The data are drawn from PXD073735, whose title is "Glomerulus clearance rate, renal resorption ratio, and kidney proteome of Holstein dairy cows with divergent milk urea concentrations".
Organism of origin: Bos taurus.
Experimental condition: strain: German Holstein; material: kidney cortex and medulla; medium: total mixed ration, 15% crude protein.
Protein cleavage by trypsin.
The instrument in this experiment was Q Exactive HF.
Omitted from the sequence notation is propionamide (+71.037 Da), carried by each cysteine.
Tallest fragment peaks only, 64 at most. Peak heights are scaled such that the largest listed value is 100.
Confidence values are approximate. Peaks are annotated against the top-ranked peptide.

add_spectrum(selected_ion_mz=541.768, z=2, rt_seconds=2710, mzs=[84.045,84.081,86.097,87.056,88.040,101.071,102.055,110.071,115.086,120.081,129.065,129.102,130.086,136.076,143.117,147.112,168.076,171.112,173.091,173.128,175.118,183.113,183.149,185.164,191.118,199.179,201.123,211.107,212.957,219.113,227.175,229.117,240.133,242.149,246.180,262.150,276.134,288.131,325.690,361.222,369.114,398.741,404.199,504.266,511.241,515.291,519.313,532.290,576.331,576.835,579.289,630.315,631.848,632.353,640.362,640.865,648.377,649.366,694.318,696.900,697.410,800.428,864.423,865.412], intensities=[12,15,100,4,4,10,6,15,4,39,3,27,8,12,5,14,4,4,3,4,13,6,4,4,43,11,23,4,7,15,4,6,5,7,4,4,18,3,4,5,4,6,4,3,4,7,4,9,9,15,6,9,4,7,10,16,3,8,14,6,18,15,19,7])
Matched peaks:
86.097 → imm(L/I)
88.040 → imm(D)
120.081 → imm(F)
143.117 → int GL-CO
171.112 → int GL
175.118 → y1
191.118 → a2
201.123 → int LD-CO
219.113 → b2
229.117 → int LD
262.150 → y2
276.134 → b3
361.222 → y3
404.199 → y7²⁺
515.291 → y5-CH4SO
579.289 → y5
630.315 → y6-CH4SO
694.318 → y6
800.428 → y8-CH4SO
864.423 → y8
Hits:
- AFGLDAM(ox)VSR (prob. 99%)
Calculated monoisotopic mass: 1081.5226 Da | Share of listed intensity explained: 51% | Bond coverage: 7 of 9 | Protein match: Solute carrier family 22, member 10 (SLC22A10, F1N425) | Residues: 462-471